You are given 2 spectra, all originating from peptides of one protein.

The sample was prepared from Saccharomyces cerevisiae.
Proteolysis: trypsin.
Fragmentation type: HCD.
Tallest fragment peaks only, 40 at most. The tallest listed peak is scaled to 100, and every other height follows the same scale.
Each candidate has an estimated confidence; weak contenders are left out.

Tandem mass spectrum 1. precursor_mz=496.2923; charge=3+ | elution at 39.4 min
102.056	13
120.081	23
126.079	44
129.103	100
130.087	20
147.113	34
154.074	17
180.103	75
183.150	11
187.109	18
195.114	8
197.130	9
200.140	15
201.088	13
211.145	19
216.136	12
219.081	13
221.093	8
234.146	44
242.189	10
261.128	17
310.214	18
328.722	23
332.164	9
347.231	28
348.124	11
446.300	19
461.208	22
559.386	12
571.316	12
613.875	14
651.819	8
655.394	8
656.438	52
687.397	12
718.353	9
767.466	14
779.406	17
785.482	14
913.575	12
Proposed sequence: IM(ox)AELKEPLVLSK
Probability: 0.99
Ions assigned: y1-18 129.103 | y6 656.438 | y2 234.146 | y1 147.113 | y3 347.231 | y6(2+) 328.722 | b4 461.208 | y1-17 130.087 | y4 446.300 | PL internal 211.145 | PLV internal 310.214 | b2 261.128 | y7 785.482 | y11(2+) 613.875 | y7-18 767.466 | AE internal 201.088 | imm E 102.056 | M(ox)A internal 219.081 | y8 913.575 | y12(2+) 687.397 | y5 559.386 | y2-18 216.136 | PL-28 internal 183.150 | M(ox)AE internal 348.124 | LK internal 242.189 | b3 332.164 | b2-64 197.130 | y12-64(2+) 655.394

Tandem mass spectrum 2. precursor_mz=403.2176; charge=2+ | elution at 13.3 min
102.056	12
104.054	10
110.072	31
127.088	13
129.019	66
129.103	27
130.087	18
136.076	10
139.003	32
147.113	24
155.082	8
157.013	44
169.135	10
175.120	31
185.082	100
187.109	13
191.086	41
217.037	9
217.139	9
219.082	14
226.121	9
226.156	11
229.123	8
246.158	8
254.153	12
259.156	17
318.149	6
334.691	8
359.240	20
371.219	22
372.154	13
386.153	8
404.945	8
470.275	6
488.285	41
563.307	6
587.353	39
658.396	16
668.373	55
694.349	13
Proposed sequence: M(ox)AVELAR
Probability: 0.99
Ions assigned: y4 488.285 | a2 191.086 | y5 587.353 | y1 175.120 | prec-64(2+) 371.219 | y3 359.240 | y6 658.396 | b2 219.082 | imm E 102.056 | b3-64 254.153 | imm M 104.054 | b2-64 155.082 | y2 246.158 | y4-18 470.275 | b3 318.149

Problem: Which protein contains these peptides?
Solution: Small ribosomal subunit protein uS15m (MRPS28, P21771).

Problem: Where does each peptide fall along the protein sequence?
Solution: IMAELKEPLVLSK (79-91), MAVELAR (155-161).

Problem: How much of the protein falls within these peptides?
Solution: The protein has 286 residues and they cover 20 of them (7%).